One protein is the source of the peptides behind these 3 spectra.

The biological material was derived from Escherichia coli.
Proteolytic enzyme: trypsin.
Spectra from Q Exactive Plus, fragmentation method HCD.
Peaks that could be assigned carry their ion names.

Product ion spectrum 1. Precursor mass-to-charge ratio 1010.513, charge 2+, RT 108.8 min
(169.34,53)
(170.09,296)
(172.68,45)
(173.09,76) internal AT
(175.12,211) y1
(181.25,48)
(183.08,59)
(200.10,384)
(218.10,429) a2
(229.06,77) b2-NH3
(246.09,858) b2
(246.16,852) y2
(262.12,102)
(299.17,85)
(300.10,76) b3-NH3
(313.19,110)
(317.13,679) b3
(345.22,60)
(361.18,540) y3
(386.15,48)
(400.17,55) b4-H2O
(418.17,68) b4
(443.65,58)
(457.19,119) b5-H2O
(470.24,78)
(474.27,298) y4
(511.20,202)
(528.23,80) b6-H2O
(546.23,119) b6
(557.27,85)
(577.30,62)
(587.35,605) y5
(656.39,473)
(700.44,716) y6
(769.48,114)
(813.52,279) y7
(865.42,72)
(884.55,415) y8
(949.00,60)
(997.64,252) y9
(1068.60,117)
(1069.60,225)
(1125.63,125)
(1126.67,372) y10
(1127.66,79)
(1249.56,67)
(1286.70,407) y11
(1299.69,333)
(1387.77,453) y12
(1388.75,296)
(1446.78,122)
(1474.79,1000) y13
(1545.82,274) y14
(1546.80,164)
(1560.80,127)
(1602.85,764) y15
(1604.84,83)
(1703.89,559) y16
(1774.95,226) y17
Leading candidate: NMATGASTC(cam)ELAILLIDAR
Conf.: 0.99
Further peaks fit a co-eluting peptide: AQIFNFSSGPAMLPAEVLK (2+, m/z 1010.53): 200.10 -> b2 | 313.19 -> b3 | 656.39 -> y6 | 769.48 -> y7 | 1068.60 -> y10 | 1125.63 -> y11 | 1299.69 -> y13 | 1560.80 -> y15

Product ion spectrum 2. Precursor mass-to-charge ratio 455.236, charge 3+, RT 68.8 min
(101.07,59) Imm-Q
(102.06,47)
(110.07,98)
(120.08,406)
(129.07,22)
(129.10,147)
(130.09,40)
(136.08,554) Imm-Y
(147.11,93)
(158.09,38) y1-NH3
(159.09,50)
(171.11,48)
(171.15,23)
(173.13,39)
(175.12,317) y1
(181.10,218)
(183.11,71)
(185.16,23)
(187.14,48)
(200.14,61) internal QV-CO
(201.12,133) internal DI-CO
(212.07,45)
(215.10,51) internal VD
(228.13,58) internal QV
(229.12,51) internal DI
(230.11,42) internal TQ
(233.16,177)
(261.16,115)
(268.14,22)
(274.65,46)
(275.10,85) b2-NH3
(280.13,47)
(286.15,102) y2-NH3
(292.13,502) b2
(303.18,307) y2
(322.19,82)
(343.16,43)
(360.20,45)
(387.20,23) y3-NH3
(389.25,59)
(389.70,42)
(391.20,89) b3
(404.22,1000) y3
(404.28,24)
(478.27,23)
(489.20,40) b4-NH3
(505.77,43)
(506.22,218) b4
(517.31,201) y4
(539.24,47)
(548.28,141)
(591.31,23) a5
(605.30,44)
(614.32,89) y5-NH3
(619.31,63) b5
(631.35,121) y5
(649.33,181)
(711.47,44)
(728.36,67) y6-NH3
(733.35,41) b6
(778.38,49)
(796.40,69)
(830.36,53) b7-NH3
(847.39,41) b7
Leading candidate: YQVDINNLTQR
Conf.: 0.99

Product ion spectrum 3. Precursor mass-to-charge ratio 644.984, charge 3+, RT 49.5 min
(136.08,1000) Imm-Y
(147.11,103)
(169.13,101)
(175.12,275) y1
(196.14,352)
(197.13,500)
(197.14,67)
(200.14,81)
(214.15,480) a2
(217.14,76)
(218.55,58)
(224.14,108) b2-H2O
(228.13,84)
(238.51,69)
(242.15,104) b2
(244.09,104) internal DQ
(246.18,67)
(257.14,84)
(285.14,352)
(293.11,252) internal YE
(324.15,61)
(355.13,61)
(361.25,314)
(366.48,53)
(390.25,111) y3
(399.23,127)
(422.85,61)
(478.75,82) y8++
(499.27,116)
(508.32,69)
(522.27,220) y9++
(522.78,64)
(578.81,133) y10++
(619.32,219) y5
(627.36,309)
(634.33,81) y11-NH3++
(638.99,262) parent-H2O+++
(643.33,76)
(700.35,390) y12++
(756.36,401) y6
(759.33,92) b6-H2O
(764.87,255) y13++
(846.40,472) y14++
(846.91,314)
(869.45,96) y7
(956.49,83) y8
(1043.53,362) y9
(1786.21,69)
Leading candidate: QIYEDQLSSLHNDSKR
Conf.: 0.99

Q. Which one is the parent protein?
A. Sulfate adenylyltransferase subunit 1 (cysN, Q8X7X7).

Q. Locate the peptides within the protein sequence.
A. QIYEDQLSSLHNDSKR (53-68), NMATGASTCELAILLIDAR (123-141), YQVDINNLTQR (373-383).

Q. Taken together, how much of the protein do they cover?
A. 46 of 475 amino acid residues (10%).